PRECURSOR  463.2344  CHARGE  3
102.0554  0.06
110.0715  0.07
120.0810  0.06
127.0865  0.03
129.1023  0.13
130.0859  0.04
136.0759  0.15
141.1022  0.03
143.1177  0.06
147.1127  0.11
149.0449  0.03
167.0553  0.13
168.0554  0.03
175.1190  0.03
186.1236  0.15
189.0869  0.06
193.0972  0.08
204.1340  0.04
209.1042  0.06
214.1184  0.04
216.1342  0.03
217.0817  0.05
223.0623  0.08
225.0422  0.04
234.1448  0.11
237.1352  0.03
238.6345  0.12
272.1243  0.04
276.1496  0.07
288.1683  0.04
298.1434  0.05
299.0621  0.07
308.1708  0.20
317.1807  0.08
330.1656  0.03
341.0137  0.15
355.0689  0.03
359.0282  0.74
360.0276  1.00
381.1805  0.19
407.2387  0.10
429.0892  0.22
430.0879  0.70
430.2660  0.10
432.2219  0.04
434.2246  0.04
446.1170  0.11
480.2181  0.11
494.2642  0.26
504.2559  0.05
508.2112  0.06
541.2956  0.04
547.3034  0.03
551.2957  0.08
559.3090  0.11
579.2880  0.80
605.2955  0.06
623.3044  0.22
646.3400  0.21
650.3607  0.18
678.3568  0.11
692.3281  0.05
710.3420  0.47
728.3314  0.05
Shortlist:
  VAHVD(cam)VSEIM(ox)SK - 0.90
Modified residues: carbamidomethylation on D5 and oxidation on M10; Elemental formula: C58H98N16O21S; Calculated mass: 1386.6813 Da; Mass error: +0.0 ppm; Bonds covered: 9 of 11; Measured neutral mass: 1386.681 Da; Order not fixed by the main ion series: V1-H3
Fragment annotation:
102.0554 → immonium E
110.0715 → immonium H
129.1023 → y(1)-18
130.0859 → y(1)-17
143.1177 → a(2)
147.1127 → y(1)
216.1342 → y(2)-18
234.1448 → y(2)
308.1708 → b(3)
317.1807 → y(3)-64
330.1656 → internal-SEI
381.1805 → y(3)
407.2387 → b(4)
430.2660 → y(4)-64
480.2181 → internal-AHVD(cam)
494.2642 → y(4)
504.2559 → b(9)^2
551.2957 → a(5)
559.3090 → y(5)-64
579.2880 → b(5)
605.2955 → y(5)-18
623.3044 → y(5)
646.3400 → y(6)-64
650.3607 → a(6)
678.3568 → b(6)
692.3281 → y(6)-18
710.3420 → y(6)

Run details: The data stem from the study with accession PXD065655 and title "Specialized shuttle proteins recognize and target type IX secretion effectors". The sample was sourced from Flavobacterium johnsoniae. Recorded for this sample: strain: CJ1827 (streptomycin-resistant derivative of ATCC 17061); material: cell lysate; medium: Casitone Yeast Extract (CYE); extract: anti-GFP co-immunoprecipitation after DSSO cross-linking. Digestion of the proteins employed trypsin. The spectra were recorded on Q Exactive Plus. Peaks come from MaxQuant's processed lists, in which most multiply charged fragments are given as 1+.